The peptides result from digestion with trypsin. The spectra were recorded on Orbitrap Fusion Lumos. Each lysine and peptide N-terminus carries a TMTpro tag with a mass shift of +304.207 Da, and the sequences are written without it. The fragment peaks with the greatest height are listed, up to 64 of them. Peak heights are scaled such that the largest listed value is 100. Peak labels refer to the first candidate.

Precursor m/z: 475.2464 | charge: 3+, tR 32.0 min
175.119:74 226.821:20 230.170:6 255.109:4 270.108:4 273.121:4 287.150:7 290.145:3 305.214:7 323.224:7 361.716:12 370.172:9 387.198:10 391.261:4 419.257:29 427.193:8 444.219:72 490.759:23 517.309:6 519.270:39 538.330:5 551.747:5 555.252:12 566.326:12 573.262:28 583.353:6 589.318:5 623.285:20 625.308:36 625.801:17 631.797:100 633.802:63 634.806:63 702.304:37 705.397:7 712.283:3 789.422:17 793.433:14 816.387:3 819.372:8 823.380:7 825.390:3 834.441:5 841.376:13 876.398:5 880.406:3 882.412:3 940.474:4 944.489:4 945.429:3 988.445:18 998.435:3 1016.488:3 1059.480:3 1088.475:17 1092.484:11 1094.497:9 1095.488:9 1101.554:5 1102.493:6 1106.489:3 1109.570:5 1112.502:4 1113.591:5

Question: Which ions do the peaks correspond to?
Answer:
| m/z | ion |
|---|---|
| 175.119 | y1 |
| 290.145 | y2 |
| 387.198 | y3 |
| 444.219 | y4 |
| 573.262 | y5 |
| 702.304 | y6 |
| 419.257 | b1 |
| 566.326 | b2 |
| 361.716 | b3 2+ |
| 490.759 | b5 2+ |
| 519.270 | b6 2+ |
| 625.308 | b8 2+ |
| 273.121 | y2-NH3 |
| 370.172 | y3-NH3 |
| 427.193 | y4-NH3 |
| 555.252 | y5-H2O |
| 841.376 | y7-NH3 |
| 988.445 | y8-NH3 |
| 705.397 | b3-NH3 |
| 834.441 | b4-NH3 |
| 391.261 | a1 |
| 538.330 | a2 |
| 270.108 | int(GPD) |
| 305.214 | whole tag |

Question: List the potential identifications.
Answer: NFREEGPDR
Confidence: very strong

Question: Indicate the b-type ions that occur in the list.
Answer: b1, b2, b3, b5, b6 and b8.